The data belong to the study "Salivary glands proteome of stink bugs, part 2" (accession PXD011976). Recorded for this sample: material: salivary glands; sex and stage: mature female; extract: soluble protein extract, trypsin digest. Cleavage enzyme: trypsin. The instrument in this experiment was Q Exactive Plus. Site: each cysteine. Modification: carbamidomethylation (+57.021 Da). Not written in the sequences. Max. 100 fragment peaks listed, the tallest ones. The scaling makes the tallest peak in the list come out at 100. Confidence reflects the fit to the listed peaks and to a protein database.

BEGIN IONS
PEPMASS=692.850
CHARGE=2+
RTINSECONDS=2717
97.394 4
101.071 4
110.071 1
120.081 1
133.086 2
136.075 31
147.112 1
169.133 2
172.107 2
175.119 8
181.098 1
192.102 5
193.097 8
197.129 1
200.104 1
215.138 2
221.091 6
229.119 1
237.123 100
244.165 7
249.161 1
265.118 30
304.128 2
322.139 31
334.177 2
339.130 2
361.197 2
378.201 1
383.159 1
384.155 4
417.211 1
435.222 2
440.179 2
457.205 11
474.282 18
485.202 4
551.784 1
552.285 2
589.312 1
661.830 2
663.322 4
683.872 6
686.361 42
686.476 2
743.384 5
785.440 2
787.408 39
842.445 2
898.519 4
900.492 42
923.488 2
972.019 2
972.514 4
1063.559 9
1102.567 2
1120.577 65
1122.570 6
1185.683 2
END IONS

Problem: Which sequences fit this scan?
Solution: TYGYLTPDLWR 99%

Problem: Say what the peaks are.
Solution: 136.075 is imm. Y, 175.119 is y1, 193.097 is internal-YG-28, 197.129 is internal-LT-18, 215.138 is internal-LT, 221.091 is internal-YG, 229.119 is internal-DL, 237.123 is a2, 265.118 is b2, 304.128 is b3-18, 322.139 is b3, 334.177 is internal-GYL, 361.197 is y2, 378.201 is internal-YLT, 384.155 is internal-YGY, 435.222 is internal-GYLT, 457.205 is a4, 474.282 is y3, 485.202 is b4, 551.784 is y9-18^2, 589.312 is y4, 686.361 is y5, 787.408 is y6, 900.492 is y7, 1063.559 is y8, 1102.567 is y9-18, 1120.577 is y9

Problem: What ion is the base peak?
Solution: m/z 237.123, ion a2, the first 2 residues (TY), charge 1+, minus CO.

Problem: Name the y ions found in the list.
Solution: y1, y2, y3, y4, y5, y6, y7, y8 and y9.